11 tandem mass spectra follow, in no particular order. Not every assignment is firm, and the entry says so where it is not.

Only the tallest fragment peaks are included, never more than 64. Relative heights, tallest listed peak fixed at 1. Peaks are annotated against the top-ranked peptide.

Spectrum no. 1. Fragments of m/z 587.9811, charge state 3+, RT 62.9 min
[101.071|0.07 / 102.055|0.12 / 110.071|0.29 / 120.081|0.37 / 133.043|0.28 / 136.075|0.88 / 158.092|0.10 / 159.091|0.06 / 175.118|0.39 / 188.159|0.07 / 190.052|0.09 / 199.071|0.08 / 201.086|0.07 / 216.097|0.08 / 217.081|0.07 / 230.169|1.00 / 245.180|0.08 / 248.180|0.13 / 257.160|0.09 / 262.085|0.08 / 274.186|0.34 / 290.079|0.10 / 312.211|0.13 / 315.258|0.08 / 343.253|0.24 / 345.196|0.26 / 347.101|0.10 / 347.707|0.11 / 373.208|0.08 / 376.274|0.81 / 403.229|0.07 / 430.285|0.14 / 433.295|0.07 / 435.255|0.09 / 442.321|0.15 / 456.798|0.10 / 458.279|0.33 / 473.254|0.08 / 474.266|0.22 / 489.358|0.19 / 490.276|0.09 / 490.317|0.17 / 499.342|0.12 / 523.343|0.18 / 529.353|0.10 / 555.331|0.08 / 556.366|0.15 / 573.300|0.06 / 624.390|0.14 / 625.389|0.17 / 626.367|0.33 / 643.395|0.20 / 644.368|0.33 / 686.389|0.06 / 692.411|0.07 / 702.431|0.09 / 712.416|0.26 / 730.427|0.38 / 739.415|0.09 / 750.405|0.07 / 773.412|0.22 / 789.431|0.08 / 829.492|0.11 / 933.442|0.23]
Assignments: 175.118 (y1 +R); 274.186 (y2 +V); 403.229 (y3 +E); 474.266 (y4 +A); 644.368 (y6 +GI); 773.412 (y7 +E); 933.442 (y8 +C[Carbamidomethyl]); 343.253 (b1 +[TMT6plex]-L); 442.321 (b2 +V); 499.342 (b3 +G); 556.366 (b4 +G); 643.395 (b5 +S); 730.427 (b6 +S); 829.492 (b7 +V); 158.092 (y1-NH3); 257.160 (y2-NH3); 625.389 (b5-H2O); 712.416 (b6-H2O); 315.258 (a1); 702.431 (a6); 347.101 (int(C[Carbamidomethyl]EG)); 102.055 (Imm-E); 133.043 (Imm-C(cam)); 230.169 (whole tag)
Peptide call: [TMT6plex]-LVGGSSVC[Carbamidomethyl]EGIAEVR (99%)
Calculated mass: 1760.9294 Da
Intensity explained: 46%
Protein match: T-cell surface glycoprotein CD5 (Cd5, P13379)
Stretches of unproven order: G10-I11

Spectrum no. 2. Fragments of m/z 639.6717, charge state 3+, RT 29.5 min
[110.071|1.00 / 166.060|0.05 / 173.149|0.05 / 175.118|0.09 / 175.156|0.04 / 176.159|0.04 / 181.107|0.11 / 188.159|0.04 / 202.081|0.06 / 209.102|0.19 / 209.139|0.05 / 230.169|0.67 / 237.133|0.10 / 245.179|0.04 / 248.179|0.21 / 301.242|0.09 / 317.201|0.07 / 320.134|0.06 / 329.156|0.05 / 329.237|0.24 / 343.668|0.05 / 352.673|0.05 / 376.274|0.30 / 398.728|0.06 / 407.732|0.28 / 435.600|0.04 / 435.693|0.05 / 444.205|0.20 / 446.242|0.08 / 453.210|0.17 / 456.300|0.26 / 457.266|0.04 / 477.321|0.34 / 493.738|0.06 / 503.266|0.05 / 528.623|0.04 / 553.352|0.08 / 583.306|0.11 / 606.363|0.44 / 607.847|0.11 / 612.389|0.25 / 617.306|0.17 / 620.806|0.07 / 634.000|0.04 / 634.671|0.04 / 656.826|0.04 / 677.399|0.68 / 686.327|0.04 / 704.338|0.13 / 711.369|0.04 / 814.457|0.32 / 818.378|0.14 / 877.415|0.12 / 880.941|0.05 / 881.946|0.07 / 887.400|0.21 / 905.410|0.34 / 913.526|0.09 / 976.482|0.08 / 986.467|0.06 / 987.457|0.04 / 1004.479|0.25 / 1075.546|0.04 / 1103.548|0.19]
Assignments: 376.274 (y1 +K[TMT6plex]); 477.321 (y2 +T); 606.363 (y3 +E); 677.399 (y4 +A); 814.457 (y5 +H); 407.732 (y5++); 913.526 (y6 +V); 457.266 (y6++); 317.201 (b1 +[TMT6plex]-S); 446.242 (b2 +E); 503.266 (b3 +G); 617.306 (b4 +N); 704.338 (b5 +S); 818.378 (b6 +N); 905.410 (b7 +S); 1004.479 (b8 +V); 1103.548 (b9 +V); 620.806 (b10++ +H); 398.728 (y5-H2O++); 686.327 (b5-H2O); 887.400 (b7-H2O); 986.467 (b8-H2O); 987.457 (b8-NH3); 877.415 (a7); 976.482 (a8); 1075.546 (a9); 634.000 (p-NH3+++); 181.107 (int(HA-CO)); 202.081 (int(NS)); 209.102 (int(HA)); 209.139 (int(VH-CO)); 237.133 (int(VH)); 110.071 (Imm-H); 230.169 (whole tag)
Peptide call: [TMT6plex]-SEGNSNSVVHAETK[TMT6plex] (99%)
Calculated mass: 1916.0005 Da
Intensity explained: 72%
Protein match: Cyclin-dependent kinase 12 (Cdk12, Q14AX6)
Stretches of unproven order: none

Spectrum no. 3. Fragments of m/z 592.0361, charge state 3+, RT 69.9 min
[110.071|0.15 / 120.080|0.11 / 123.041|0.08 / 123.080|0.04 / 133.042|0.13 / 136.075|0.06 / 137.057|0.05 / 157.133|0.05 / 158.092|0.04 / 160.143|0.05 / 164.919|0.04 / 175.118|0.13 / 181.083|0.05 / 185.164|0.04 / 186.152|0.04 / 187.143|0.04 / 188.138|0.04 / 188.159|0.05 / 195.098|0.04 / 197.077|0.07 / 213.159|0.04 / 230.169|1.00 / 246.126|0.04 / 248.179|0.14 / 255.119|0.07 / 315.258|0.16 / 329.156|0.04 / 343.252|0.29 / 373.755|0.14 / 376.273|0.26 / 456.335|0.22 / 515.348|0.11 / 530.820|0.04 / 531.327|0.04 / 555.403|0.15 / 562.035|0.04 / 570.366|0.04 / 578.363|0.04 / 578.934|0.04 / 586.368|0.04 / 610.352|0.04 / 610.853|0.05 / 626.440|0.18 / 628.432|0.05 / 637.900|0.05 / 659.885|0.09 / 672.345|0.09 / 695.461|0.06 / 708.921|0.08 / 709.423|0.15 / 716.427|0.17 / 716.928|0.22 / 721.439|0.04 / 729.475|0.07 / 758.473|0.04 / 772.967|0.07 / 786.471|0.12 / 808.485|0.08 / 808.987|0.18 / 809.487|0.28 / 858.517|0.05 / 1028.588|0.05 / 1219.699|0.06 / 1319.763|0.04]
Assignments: 376.273 (y1 +K[TMT6plex]); 373.755 (y4++ +TLR); 1219.699 (y8); 610.352 (y8++); 659.885 (y9++ +V); 716.427 (y10++ +I); 343.252 (b1 +[TMT6plex]-I); 456.335 (b2 +I); 555.403 (b3 +V); 626.440 (b4 +A); 786.471 (b5 +C[Carbamidomethyl]); 1028.588 (b7 +IE); 515.348 (y2-NH3); 628.432 (y3-NH3); 729.475 (y4-NH3); 858.517 (y5-NH3); 315.258 (a1); 758.473 (a5); 133.042 (Imm-C(cam)); 230.169 (whole tag); 610.853 (y8++ isotope); 716.928 (y10++ isotope)
Peptide call: [TMT6plex]-IIVAC[Carbamidomethyl]IETLRK[TMT6plex] (99%)
Calculated mass: 1773.0952 Da
Intensity explained: 56%
Protein match: Cytoskeleton-associated protein 5 (Ckap5, A2AGT5)
Stretches of unproven order: I6-E7, T8-R10

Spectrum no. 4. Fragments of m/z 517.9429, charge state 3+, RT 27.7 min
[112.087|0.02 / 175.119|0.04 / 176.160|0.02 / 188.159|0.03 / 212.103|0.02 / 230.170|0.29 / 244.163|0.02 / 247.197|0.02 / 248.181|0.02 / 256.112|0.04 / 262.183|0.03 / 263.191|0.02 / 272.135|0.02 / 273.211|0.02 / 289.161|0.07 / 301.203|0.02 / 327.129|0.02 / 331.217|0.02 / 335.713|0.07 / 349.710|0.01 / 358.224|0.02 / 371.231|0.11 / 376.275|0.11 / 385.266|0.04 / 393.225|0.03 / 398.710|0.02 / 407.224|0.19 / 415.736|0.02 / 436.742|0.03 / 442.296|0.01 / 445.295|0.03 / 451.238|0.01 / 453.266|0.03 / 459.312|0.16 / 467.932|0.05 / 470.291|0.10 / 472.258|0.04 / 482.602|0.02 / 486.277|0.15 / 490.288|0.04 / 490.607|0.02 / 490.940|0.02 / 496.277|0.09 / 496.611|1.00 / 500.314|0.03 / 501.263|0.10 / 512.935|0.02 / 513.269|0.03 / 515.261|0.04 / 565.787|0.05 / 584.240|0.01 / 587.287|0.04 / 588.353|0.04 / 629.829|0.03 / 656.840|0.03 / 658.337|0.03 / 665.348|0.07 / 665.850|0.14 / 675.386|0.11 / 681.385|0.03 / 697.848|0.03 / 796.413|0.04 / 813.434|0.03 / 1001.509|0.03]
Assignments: 376.275 (y1 +K[TMT6plex]); 331.217 (b1 +[TMT6plex]-T); 244.163 (b2++ +R); 349.710 (b4++ +PN); 813.434 (b5 +D); 407.224 (b5++); 515.261 (b7++ +SE); 459.312 (y2-CH4SO); 588.353 (y3-CH4SO); 675.386 (y4-CH4SO); 1001.509 (y7-CH4SO); 470.291 (b2-NH3); 681.385 (b4-NH3); 796.413 (b5-NH3); 398.710 (b5-NH3++); 496.611 (p-CH4SO+++); 112.087 (Imm-R-NH3); 230.170 (whole tag)
Peptide call: [TMT6plex]-TRPNDSEM[Oxidation]K[TMT6plex] (99%)
Calculated mass: 1550.8128 Da
Intensity explained: 55%
Protein match: Myb-binding protein 1A (Mybbp1a, Q7TPV4)
Stretches of unproven order: P3-N4, S6-E7

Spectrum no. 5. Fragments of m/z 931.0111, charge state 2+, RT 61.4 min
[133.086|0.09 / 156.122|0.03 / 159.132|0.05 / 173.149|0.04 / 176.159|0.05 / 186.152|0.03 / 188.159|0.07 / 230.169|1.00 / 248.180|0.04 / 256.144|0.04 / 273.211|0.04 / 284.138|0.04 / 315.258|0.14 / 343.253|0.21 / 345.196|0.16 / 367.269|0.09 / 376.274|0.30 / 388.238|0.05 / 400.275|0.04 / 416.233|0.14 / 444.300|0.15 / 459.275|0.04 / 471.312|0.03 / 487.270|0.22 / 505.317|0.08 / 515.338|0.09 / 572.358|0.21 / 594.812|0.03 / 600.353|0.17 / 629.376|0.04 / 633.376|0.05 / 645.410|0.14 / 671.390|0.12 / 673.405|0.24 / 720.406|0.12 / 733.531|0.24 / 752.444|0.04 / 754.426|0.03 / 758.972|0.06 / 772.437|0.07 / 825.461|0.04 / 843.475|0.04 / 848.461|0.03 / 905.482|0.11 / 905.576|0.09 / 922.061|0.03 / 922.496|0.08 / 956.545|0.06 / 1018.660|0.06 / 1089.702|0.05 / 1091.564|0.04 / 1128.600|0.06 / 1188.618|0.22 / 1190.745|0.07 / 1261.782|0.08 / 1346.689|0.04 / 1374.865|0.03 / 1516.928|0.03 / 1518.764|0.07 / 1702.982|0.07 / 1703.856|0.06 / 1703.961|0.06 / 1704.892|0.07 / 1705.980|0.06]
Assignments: 376.274 (y1 +K[TMT6plex]); 505.317 (y2 +E); 633.376 (y3 +Q); 720.406 (y4 +S); 848.461 (y5 +Q); 905.482 (y6 +G); 1091.564 (y7 +W); 1188.618 (y8 +P); 594.812 (y8++); 1346.689 (y10 +GT); 1518.764 (y12 +TA); 343.253 (b1 +[TMT6plex]-L); 444.300 (b2 +T); 515.338 (b3 +A); 572.358 (b4 +G); 673.405 (b5 +T); 956.545 (b7 +PW); 752.444 (b6-H2O); 315.258 (a1); 645.410 (a5); 922.496 (p-NH3++); 230.169 (whole tag)
Peptide call: [TMT6plex]-LTAGTPWGQSQEK[TMT6plex] (99%)
Calculated mass: 1860.0147 Da
Intensity explained: 54%
Protein match: FYN-binding protein 1 (Fyb1, O35601)
Stretches of unproven order: none

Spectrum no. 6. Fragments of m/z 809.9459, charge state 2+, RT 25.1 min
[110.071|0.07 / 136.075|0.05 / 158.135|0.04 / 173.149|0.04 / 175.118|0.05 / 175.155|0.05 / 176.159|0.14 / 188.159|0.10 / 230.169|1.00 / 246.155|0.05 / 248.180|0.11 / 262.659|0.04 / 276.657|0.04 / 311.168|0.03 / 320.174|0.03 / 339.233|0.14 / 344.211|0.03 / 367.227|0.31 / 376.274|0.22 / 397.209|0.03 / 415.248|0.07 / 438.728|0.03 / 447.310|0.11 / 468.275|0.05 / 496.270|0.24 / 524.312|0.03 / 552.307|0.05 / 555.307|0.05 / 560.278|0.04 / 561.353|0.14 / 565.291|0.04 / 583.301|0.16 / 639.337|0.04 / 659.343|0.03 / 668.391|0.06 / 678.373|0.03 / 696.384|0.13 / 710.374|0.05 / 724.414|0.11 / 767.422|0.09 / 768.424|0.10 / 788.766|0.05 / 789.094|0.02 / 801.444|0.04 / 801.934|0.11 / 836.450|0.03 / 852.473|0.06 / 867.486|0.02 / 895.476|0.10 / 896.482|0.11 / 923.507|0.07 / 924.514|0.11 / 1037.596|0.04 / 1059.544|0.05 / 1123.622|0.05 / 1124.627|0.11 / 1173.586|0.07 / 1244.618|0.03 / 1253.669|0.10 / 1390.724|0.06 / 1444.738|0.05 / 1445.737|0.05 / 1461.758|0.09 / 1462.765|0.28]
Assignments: 376.274 (y1 +K[TMT6plex]); 447.310 (y2 +A); 561.353 (y3 +N); 724.414 (y4 +Y); 852.473 (y5 +Q); 923.507 (y6 +A); 1123.622 (y8 +SL); 367.227 (b1 +[TMT6plex]-H); 496.270 (b2 +E); 583.301 (b3 +S); 696.384 (b4 +L); 767.422 (b5 +A); 895.476 (b6 +Q); 565.291 (b3-H2O); 678.373 (b4-H2O); 339.233 (a1); 468.275 (a2); 555.307 (a3); 668.391 (a4); 867.486 (a6); 110.071 (Imm-H); 136.075 (Imm-Y); 230.169 (whole tag)
Peptide call: [TMT6plex]-HESLAQYNAK[TMT6plex] (99%)
Calculated mass: 1617.8881 Da
Intensity explained: 56%
Protein match: Phosphatidylinositol 3-kinase regulatory subunit beta (Pik3r2, O08908)
Stretches of unproven order: none

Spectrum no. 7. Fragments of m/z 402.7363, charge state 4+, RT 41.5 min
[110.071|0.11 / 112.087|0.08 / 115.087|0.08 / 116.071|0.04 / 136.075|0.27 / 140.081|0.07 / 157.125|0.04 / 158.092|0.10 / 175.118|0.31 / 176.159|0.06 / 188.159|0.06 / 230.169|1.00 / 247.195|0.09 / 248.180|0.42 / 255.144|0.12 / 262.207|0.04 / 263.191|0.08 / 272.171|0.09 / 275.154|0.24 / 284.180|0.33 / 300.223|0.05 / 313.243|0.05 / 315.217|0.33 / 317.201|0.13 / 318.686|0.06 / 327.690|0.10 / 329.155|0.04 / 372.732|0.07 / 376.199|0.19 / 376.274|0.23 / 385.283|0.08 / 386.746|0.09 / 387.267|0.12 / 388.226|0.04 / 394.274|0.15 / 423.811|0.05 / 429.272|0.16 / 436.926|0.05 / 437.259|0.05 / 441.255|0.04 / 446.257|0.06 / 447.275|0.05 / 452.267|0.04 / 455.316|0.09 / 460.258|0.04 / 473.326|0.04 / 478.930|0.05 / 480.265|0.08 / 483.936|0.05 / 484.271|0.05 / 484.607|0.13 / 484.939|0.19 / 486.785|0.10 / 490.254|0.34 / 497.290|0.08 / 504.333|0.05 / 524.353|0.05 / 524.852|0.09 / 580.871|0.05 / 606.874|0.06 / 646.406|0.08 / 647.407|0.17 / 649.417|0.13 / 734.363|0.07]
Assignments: 175.118 (y1 +R); 272.171 (y2 +P); 315.217 (y3++ +K[TMT6plex]); 372.732 (y4++ +D); 429.272 (y5++ +L); 486.785 (y6++ +D); 317.201 (b1 +[TMT6plex]-S); 480.265 (b2 +Y); 318.686 (b3++ +R); 376.199 (b4++ +D); 490.254 (b6++ +LD); 446.257 (b7+++ +K[TMT6plex]); 158.092 (y1-NH3); 255.144 (y2-NH3); 734.363 (b4-NH3); 452.267 (a2); 112.087 (Imm-R-NH3); 136.075 (Imm-Y); 230.169 (whole tag)
Peptide call: [TMT6plex]-SYRDLDK[TMT6plex]PR (99%)
Calculated mass: 1606.9197 Da
Intensity explained: 46%
Protein match: Pre-mRNA-splicing factor 38A (Prpf38a, Q4FK66)
Stretches of unproven order: none

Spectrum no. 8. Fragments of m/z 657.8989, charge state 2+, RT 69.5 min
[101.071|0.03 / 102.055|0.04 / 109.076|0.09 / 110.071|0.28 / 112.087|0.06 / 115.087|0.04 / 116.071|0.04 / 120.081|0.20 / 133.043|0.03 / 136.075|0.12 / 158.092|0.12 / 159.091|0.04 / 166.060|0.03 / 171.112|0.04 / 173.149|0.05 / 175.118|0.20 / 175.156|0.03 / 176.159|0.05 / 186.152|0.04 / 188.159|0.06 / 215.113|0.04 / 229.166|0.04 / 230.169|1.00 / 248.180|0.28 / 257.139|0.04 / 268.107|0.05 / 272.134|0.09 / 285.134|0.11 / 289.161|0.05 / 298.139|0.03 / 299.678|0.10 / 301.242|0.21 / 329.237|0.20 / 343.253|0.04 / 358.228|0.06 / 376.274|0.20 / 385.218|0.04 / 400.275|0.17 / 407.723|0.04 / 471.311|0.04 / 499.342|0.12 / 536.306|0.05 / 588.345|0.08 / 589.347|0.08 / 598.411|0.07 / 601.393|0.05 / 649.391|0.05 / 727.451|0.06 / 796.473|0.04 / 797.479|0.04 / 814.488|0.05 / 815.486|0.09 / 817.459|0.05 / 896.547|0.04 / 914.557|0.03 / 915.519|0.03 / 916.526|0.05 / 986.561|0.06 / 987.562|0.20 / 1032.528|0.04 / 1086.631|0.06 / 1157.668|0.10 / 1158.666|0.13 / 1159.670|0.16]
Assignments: 175.118 (y1 +R); 289.161 (y3 +GG); 588.345 (y6 +SVI); 915.519 (y9 +VVE); 986.561 (y10 +A); 329.237 (b1 +[TMT6plex]-V); 400.275 (b2 +A); 499.342 (b3 +V); 598.411 (b4 +V); 727.451 (b5 +E); 814.488 (b6 +S); 158.092 (y1-NH3); 215.113 (y2-NH3); 272.134 (y3-NH3); 385.218 (y4-NH3); 796.473 (b6-H2O); 301.242 (a1); 649.391 (p-NH3++); 102.055 (Imm-E); 112.087 (Imm-R-NH3); 230.169 (whole tag)
Peptide call: [TMT6plex]-VAVVESVIGGR (99%)
Calculated mass: 1313.7870 Da
Intensity explained: 45%
Protein match: MBT domain-containing protein 1 (Mbtd1, Q6P5G3)
Stretches of unproven order: V7-I8

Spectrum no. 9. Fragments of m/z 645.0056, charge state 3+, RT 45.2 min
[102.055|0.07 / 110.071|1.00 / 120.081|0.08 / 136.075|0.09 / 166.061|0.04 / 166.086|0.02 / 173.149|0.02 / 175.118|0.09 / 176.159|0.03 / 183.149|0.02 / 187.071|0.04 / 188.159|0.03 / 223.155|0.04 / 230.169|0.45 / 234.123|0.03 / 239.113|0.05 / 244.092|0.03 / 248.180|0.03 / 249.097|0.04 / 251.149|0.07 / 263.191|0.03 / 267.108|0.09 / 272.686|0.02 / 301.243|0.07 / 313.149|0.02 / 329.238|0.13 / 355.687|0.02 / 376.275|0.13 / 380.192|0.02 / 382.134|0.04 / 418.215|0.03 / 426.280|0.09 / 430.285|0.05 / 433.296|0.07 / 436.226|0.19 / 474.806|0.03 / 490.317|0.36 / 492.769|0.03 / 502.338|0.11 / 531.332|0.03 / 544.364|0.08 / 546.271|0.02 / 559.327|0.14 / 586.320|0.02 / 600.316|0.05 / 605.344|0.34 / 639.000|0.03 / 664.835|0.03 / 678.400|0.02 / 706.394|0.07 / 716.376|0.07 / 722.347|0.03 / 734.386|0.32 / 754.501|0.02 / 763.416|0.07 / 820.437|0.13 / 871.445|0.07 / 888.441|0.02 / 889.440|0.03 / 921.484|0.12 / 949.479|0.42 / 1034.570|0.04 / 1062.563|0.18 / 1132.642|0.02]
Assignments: 376.275 (y1 +K[TMT6plex]); 433.296 (y2 +G); 490.317 (y3 +G); 605.344 (y4 +D); 734.386 (y5 +E); 871.445 (y6 +H); 436.226 (y6++); 492.769 (y7++ +L); 329.238 (b1 +[TMT6plex]-V); 430.285 (b2 +T); 559.327 (b3 +E); 706.394 (b4 +F); 763.416 (b5 +G); 820.437 (b6 +G); 949.479 (b7 +E); 1062.563 (b8 +L); 600.316 (b9++ +H); 664.835 (b10++ +E); 722.347 (b11++ +D); 716.376 (y5-H2O); 301.243 (a1); 531.332 (a3); 678.400 (a4); 921.484 (a7); 1034.570 (a8); 639.000 (p-H2O+++); 187.071 (int(GE)); 223.155 (int(LH-CO)); 239.113 (int(HE-CO)); 244.092 (int(GGE)); 249.097 (int(HE-H2O)); 251.149 (int(LH)); 267.108 (int(HE)); 380.192 (int(ELH)); 382.134 (int(HED)); 102.055 (Imm-E); 110.071 (Imm-H); 120.081 (Imm-F); 230.169 (whole tag)
Peptide call: [TMT6plex]-VTEFGGELHEDGGK[TMT6plex] (99%)
Calculated mass: 1931.9995 Da
Intensity explained: 84%
Protein match: CGG triplet repeat-binding protein 1 (Cggbp1, Q8BHG9)
Stretches of unproven order: none

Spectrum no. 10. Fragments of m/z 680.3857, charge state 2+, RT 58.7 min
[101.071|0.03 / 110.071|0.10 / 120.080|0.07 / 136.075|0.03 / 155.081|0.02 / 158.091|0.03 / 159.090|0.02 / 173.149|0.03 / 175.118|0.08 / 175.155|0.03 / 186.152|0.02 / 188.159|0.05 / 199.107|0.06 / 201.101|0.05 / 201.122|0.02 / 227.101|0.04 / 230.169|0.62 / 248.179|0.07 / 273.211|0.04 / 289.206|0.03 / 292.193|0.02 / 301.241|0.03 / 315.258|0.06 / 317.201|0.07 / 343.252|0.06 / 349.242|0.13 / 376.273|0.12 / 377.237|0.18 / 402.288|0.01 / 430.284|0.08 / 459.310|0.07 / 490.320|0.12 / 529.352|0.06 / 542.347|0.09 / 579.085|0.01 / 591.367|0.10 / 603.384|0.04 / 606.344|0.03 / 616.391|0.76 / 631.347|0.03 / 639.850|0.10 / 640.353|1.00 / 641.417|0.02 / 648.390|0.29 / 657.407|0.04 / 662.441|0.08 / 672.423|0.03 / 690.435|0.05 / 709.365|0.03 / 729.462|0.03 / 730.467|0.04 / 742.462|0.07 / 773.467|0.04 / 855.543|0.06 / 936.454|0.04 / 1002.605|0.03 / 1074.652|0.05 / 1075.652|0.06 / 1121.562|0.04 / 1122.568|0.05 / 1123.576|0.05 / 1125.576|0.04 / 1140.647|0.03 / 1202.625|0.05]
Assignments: 376.273 (y1 +K[TMT6plex]); 317.201 (b1 +[TMT6plex]-S); 709.365 (b5); 289.206 (a1); 101.071 (Imm-Q); 120.080 (Imm-F); 230.169 (whole tag)
Peptide call: [TMT6plex]-SASSFFQK[TMT6plex] (55%)

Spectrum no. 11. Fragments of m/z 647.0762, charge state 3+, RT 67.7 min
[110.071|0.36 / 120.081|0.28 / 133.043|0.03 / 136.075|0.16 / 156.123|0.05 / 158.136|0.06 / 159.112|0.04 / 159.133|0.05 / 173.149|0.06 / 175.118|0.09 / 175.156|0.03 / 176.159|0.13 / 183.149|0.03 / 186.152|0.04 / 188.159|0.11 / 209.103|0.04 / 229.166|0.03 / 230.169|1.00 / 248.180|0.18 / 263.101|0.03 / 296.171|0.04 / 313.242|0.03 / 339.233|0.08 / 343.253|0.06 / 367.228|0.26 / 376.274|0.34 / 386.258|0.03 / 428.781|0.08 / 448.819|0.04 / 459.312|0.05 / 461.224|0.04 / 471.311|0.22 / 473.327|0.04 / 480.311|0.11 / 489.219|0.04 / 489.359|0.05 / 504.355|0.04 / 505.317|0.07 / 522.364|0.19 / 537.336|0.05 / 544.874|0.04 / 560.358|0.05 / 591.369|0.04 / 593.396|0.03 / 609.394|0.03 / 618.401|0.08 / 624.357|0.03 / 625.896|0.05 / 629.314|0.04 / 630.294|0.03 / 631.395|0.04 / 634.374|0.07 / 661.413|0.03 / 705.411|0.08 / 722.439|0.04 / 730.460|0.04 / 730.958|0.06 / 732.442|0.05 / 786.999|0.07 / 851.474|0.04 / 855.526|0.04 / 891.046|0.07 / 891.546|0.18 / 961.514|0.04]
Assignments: 376.274 (y1 +K[TMT6plex]); 505.317 (y2 +E); 618.401 (y3 +L); 544.874 (y5++ +LK[TMT6plex]); 609.394 (y6++ +E); 730.460 (y8++ +LE); 786.999 (y9++ +I); 367.228 (b1 +[TMT6plex]-H); 480.311 (b2 +I); 593.396 (b3 +L); 722.439 (b4 +E); 851.474 (b5 +E); 661.413 (b7++ +LK[TMT6plex]); 339.233 (a1); 110.071 (Imm-H); 230.169 (whole tag); 730.958 (y8++ isotope)
Peptide call: [TMT6plex]-HILEELK[TMT6plex]LEK[TMT6plex] (99%)
Calculated mass: 1938.2122 Da
Intensity explained: 45%
Protein match: Ubiquitin-associated and SH3 domain-containing protein A (Ubash3a, Q3V3E1)
Stretches of unproven order: L6-K7

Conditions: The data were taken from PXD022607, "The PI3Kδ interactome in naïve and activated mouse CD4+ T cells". Taxonomy: Mus musculus. Sample conditions: material: CD4+ T cell blasts; extract: streptavidin affinity purification; mixed: p110δ-AviTag vs control pull-down, unstimulated vs TCR-stimulated. Digest: trypsin. The instrument was Q Exactive Plus, and the fragmentation method was HCD.